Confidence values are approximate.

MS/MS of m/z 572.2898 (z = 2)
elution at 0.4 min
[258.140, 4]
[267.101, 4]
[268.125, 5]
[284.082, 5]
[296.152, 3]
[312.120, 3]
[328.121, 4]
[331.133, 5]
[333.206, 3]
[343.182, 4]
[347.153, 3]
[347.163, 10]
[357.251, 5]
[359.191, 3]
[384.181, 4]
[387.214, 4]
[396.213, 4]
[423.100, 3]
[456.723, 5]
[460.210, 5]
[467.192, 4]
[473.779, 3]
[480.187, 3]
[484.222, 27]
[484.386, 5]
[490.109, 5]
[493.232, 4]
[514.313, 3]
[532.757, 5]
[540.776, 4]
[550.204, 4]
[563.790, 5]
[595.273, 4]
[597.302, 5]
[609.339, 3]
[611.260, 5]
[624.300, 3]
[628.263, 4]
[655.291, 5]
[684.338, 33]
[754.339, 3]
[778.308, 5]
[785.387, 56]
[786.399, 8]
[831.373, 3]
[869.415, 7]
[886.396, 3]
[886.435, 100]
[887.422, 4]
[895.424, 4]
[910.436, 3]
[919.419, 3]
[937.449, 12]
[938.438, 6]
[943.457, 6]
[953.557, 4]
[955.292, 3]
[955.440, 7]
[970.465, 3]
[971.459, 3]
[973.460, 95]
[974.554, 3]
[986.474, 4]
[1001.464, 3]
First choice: [Carbamidomethyl]-ISTTSIHGDR
Posterior probability: 0.75
Measured neutral mass: 1142.565 Da
Peak identities:
[258.140, 4] b(2)
[267.101, 4] unassigned
[268.125, 5] unassigned
[284.082, 5] unassigned
[296.152, 3] unassigned
[312.120, 3] unassigned
[328.121, 4] unassigned
[331.133, 5] unassigned
[333.206, 3] unassigned
[343.182, 4] unassigned
[347.153, 3] unassigned
[347.163, 10] y(3)
[357.251, 5] unassigned
[359.191, 3] b(3)
[384.181, 4] unassigned
[387.214, 4] unassigned
[396.213, 4] unassigned
[423.100, 3] unassigned
[456.723, 5] unassigned
[460.210, 5] unassigned
[467.192, 4] y(4)-NH3
[473.779, 3] unassigned
[480.187, 3] unassigned
[484.222, 27] y(4)
[484.386, 5] unassigned
[490.109, 5] unassigned
[493.232, 4] unassigned
[514.313, 3] unassigned
[532.757, 5] unassigned
[540.776, 4] unassigned
[550.204, 4] unassigned
[563.790, 5] unassigned
[595.273, 4] unassigned
[597.302, 5] y(5)
[609.339, 3] unassigned
[611.260, 5] unassigned
[624.300, 3] unassigned
[628.263, 4] unassigned
[655.291, 5] unassigned
[684.338, 33] y(6)
[754.339, 3] unassigned
[778.308, 5] unassigned
[785.387, 56] y(7)
[786.399, 8] unassigned
[831.373, 3] unassigned
[869.415, 7] y(8)-NH3
[886.396, 3] unassigned
[886.435, 100] y(8)
[887.422, 4] unassigned
[895.424, 4] unassigned
[910.436, 3] unassigned
[919.419, 3] unassigned
[937.449, 12] unassigned
[938.438, 6] unassigned
[943.457, 6] unassigned
[953.557, 4] unassigned
[955.292, 3] unassigned
[955.440, 7] y(9)-H2O
[970.465, 3] unassigned
[971.459, 3] unassigned
[973.460, 95] y(9)
[974.554, 3] unassigned
[986.474, 4] unassigned
[1001.464, 3] unassigned

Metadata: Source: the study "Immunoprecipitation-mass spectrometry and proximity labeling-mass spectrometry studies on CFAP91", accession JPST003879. Biological source: Mus musculus. Proteins were digested with trypsin.